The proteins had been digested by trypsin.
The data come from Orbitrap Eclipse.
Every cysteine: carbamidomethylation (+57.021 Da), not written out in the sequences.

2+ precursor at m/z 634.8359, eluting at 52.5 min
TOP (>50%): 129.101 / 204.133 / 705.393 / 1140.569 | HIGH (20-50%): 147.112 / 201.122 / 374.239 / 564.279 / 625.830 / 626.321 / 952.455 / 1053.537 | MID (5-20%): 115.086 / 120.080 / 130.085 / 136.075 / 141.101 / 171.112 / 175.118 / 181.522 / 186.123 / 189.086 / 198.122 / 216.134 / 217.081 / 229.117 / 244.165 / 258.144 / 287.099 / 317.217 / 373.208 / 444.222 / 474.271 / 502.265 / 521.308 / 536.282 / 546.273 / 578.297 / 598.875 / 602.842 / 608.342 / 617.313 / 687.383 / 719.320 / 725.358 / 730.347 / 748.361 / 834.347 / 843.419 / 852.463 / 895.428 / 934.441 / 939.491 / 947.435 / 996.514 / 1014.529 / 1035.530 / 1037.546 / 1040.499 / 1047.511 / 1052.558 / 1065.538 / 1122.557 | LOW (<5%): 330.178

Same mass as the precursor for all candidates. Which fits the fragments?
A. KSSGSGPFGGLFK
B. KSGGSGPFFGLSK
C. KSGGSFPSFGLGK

Select C (KSGGSFPSFGLGK).

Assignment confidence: 99%
Annotation:
- 147.112: y1
- 204.133: y2
- 317.217: y3
- 374.239: y4
- 521.308: y5
- 608.342: y6
- 705.393: y7
- 852.463: y8
- 939.491: y9
- 996.514: y10
- 1053.537: y11
- 1140.569: y12
- 216.134: b2
- 330.178: b4
- 564.279: b6
- 748.361: b8
- 895.428: b9
- 952.455: b10
- 1065.538: b11
- 1122.557: b12
- 129.101: y1-H2O
- 130.085: y1-NH3
- 186.123: y2-H2O
- 687.383: y7-H2O
- 1035.530: y11-H2O
- 198.122: b2-H2O
- 546.273: b6-H2O
- 730.347: b8-H2O
- 934.441: b10-H2O
- 536.282: a6
- 1037.546: a11
- 625.830: prec-H2O++
- 626.321: prec-NH3++
- 171.112: int. GL
- 502.265: int. PSFGL
- 120.080: Imm-F